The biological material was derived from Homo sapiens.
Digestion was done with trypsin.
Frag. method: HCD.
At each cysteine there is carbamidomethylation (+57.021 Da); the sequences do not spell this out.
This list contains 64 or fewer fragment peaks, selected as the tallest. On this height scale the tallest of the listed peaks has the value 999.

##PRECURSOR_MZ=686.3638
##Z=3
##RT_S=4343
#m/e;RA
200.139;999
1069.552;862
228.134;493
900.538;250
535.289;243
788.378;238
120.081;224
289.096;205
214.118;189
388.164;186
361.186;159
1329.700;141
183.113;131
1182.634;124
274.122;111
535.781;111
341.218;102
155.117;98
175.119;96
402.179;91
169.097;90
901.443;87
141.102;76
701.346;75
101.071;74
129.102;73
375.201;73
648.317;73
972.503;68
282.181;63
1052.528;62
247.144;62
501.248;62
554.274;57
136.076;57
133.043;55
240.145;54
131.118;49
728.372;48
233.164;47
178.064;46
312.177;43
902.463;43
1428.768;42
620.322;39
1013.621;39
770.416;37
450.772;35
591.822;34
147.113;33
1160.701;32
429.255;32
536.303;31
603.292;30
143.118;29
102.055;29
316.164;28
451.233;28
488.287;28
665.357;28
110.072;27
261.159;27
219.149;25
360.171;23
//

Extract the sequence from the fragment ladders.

With a charge of 3+, the precursor at m/z 686.3638 amounts to 2056.070 Da as a neutral molecule.

The y ladder begins at 19.018 (water plus a proton) and is read from the C-terminus:
y1 175.119: +156.101 = R
y2 312.177: +137.058 = H
y4 554.274: +242.097 = a gap that fits N + Q (order open)
y5 701.346: +147.072 = F
y6 788.378: +87.032 = S
y8 972.503: +184.125 = a gap that fits A + L/I (order open)
y9 1069.552: +97.049 = P
y10 1182.634: +113.082 = L/I
y11 1329.700: +147.066 = F
y12 1428.768: +99.068 = V
Spacing between the final y ion and MH+: 628.31 = an unread stretch

b series, N-terminal end first, starting from the mass of a proton (1.007):
b2 228.134: +227.127 = a gap that fits A + R, or L/I + N, or Q + V (order open)
b3 341.218: +113.084 = L/I
b4 501.248: +160.030 = C(+57.02)
b6 728.372: +227.124 = a gap that fits A + R, or L/I + N, or Q + V (order open)

b 501.248 plus y 1428.768 differs from the neutral mass plus two protons by 128.07 = Q

What the steps support is <gap 227.127>LCQVFLP<gap 184.125>SF<gap 242.097>HR; they leave the rest open. Leu and Ile weigh the same, so both are written L.

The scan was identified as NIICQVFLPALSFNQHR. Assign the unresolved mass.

Gap 227.127 -> NI (227.127)
Gap 184.125 -> AL (184.121)
Gap 242.097 -> NQ (242.102)
The peptide's calculated mass is 2056.068 Da.

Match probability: 0.99
Peak annotations: 101.071 [immonium Q], 110.072 [immonium H], 120.081 [immonium F], 133.043 [immonium C(cam)], 141.102 [internal-PA-CO], 169.097 [internal-PA], 175.119 [y1+], 200.139 [a2+], 219.149 [internal-VF-CO], 228.134 [b2+], 233.164 [internal-FL-CO], 247.144 [internal-VF], 261.159 [internal-FL], 274.122 [internal-IC], 282.181 [internal-LPA], 289.096 [internal-CQ], 312.177 [y2+], 341.218 [b3+], 375.201 [internal-QVF], 388.164 [internal-CQV], 402.179 [internal-ICQ], 451.233 [y7++], 488.287 [internal-QVFL], 501.248 [b4+], 554.274 [y4+], 591.822 [y10++], 665.357 [y11++], 701.346 [y5+], 728.372 [b6+], 788.378 [y6+], 972.503 [y8+], 1052.528 [y9-NH3+], 1069.552 [y9+], 1182.634 [y10+], 1329.700 [y11+], 1428.768 [y12+]